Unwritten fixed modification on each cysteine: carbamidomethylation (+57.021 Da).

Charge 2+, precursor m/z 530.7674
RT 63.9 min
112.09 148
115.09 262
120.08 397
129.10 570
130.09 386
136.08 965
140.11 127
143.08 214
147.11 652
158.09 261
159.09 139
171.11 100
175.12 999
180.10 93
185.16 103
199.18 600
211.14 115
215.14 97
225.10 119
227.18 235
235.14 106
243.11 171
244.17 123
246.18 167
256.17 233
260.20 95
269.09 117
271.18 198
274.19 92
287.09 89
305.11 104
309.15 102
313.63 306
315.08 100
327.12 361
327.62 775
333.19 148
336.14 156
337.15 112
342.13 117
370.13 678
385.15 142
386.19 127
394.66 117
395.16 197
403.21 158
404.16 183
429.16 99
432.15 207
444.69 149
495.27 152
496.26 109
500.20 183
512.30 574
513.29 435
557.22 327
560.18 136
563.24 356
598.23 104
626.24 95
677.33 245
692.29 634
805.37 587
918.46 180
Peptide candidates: {"AALLECPMR": "99%"}
PTMs: only the fixed ones
Molecular formula: C44H77N13O13S2
Share of listed intensity explained: 25%
Cleavages seen: 6 of 8
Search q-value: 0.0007
Protein match: Ubiquitin carboxyl-terminal hydrolase MINDY (101740373, A0A8R2AM44)
Protein positions: 393-401
Species: Bombyx mori
Residues whose order the peaks leave open: P7-M8
Peaks accounted for:
112.09 148 [immonium R-17]
115.09 262 [a2]
120.08 397 [n/a]
129.10 570 [n/a]
130.09 386 [n/a]
136.08 965 [n/a]
140.11 127 [n/a]
143.08 214 [b2]
147.11 652 [n/a]
158.09 261 [y1-17]
159.09 139 [n/a]
171.11 100 [n/a]
175.12 999 [y1]
180.10 93 [n/a]
185.16 103 [n/a]
199.18 600 [n/a]
211.14 115 [n/a]
215.14 97 [n/a]
225.10 119 [n/a]
227.18 235 [n/a]
235.14 106 [n/a]
243.11 171 [n/a]
244.17 123 [n/a]
246.18 167 [n/a]
256.17 233 [b3]
260.20 95 [n/a]
269.09 117 [n/a]
271.18 198 [n/a]
274.19 92 [n/a]
287.09 89 [n/a]
305.11 104 [n/a]
309.15 102 [n/a]
313.63 306 [n/a]
315.08 100 [n/a]
327.12 361 [n/a]
327.62 775 [n/a]
333.19 148 [n/a]
336.14 156 [n/a]
337.15 112 [n/a]
342.13 117 [n/a]
370.13 678 [n/a]
385.15 142 [n/a]
386.19 127 [n/a]
394.66 117 [n/a]
395.16 197 [n/a]
403.21 158 [y3]
404.16 183 [n/a]
429.16 99 [n/a]
432.15 207 [n/a]
444.69 149 [n/a]
495.27 152 [n/a]
496.26 109 [n/a]
500.20 183 [n/a]
512.30 574 [n/a]
513.29 435 [n/a]
557.22 327 [n/a]
560.18 136 [n/a]
563.24 356 [y4]
598.23 104 [n/a]
626.24 95 [n/a]
677.33 245 [n/a]
692.29 634 [y5]
805.37 587 [y6]
918.46 180 [y7]

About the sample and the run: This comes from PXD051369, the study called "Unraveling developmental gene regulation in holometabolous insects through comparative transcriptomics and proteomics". The sample was taken from Bombyx mori. Recorded for this sample: material: whole animal; time: egg, freshly laid (white); stage: egg. Protease for the digest: trypsin. These are HCD spectra acquired on Orbitrap Exploris 480.